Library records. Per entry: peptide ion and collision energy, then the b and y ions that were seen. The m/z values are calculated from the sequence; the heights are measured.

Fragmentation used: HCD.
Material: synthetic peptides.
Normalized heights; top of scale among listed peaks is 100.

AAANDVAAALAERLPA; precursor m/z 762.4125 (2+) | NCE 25
143.081	10 "b2"
187.108	28 "y2"
328.162	6 "b4"
443.188	19 "b5"
542.257	23 "b6"
613.294	24 "b7"
656.373	29 "y6"
684.331	15 "b8"
717.889	19 "b15^2"
755.368	13 "b9"
769.457	43 "y7"
840.494	54 "y8"
868.452	9 "b10"
911.531	67 "y9"
982.568	100 "y10"
1081.636	22 "y11"
1196.663	11 "y12"

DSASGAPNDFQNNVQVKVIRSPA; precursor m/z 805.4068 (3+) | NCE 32
187.108	16 "y2"
203.066	9 "b2"
274.103	8 "b3"
361.135	4 "b4"
418.157	6 "b5"
430.241	18 "y4"
489.194	12 "b6"
543.325	20 "y5"
642.393	21 "y6"
662.888	6 "y12^2"
726.918	6 "y13^2"
770.488	25 "y7"
800.452	21 "y14^2"
857.965	15 "y15^2"
869.557	12 "y8"
914.987	15 "y16^2"
963.513	100 "y17^2"
997.615	20 "y9"
999.032	9 "y18^2"
1027.542	9 "y19^2"
1071.040	8 "b20^2"
1071.059	8 "y20^2"
1096.684	7 "y10"
1324.770	7 "y12"

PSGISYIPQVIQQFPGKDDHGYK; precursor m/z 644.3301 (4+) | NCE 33
147.113	9 "y1"
185.092	7 "b2"
242.114	19 "b3"
310.176	6 "y2"
355.198	38 "b4"
367.198	15 "y3"
431.706	1 "y7^2"
442.230	20 "b5"
504.257	37 "y4"
508.743	25 "y9^2"
511.588	1 "y13^3"
582.278	7 "y10^2"
605.293	70 "b6"
619.283	10 "y5"
619.648	100 "y16^3"
646.307	6 "y11^2"
710.336	13 "y12^2"
718.377	38 "b7"
734.310	7 "y6"
766.878	37 "y13^2"
815.430	2 "b8"
816.412	42 "y14^2"
862.405	3 "y7"
880.442	16 "y15^2"
919.427	7 "y8"
928.968	59 "y16^2"
943.488	7 "b9"
1016.480	52 "y9"
1042.557	2 "b10"
1163.548	12 "y10"
1291.607	4 "y11"
1419.665	3 "y12"
1532.749	3 "y13"

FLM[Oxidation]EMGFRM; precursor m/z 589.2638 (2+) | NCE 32
150.058	14 "y1"
261.160	31 "b2"
306.159	12 "y2"
408.195	15 "b3"
459.188	12 "y7^2"
510.249	49 "y4"
515.730	15 "y8^2"
641.290	43 "y5"
770.332	95 "y6"
917.368	100 "y7"
1030.452	20 "y8"

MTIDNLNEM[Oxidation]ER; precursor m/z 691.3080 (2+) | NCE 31
175.119	17 "y1"
233.095	56 "b2"
304.162	8 "y2"
346.180	4 "b3"
451.197	14 "y3"
461.206	14 "b4"
461.208	14 "y7^2"
575.249	10 "b5"
575.264	10 "y9^2"
580.240	20 "y4"
688.333	6 "b6"
694.282	86 "y5"
807.367	32 "y6"
921.409	46 "y7"
931.419	2 "b8"
1036.436	100 "y8"
1149.521	39 "y9"
1250.568	15 "y10"